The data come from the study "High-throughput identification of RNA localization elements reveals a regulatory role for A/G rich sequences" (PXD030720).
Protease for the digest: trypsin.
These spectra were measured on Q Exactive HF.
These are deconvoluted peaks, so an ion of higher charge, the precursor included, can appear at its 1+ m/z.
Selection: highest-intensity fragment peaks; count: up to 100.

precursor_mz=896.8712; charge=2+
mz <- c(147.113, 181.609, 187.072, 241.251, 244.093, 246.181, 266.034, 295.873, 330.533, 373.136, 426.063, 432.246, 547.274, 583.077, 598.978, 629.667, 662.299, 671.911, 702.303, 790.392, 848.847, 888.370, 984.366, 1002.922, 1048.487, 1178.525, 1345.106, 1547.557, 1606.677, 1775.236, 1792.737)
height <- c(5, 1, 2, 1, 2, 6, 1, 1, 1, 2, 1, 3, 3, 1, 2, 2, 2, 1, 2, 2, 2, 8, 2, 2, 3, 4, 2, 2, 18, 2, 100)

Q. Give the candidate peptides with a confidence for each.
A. ADGEQDEEEKDDGEVK
Confidence in the match: 0.99

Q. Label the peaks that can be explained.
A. 147.113 -> y1; 246.181 -> y2; 432.246 -> y4; 547.274 -> y5; 662.299 -> y6; 790.392 -> y7; 1048.487 -> y9; 1606.677 -> y14; 187.072 -> b2; 244.093 -> b3; 373.136 -> b4; 1547.557 -> b14; 1792.737 -> parent

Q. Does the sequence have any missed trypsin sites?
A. Cleavage did not occur after K10; the total is 1.

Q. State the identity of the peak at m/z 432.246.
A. The ion y4 accounts for m/z 432.246: the last 4 residues (GEVK), charge 1+.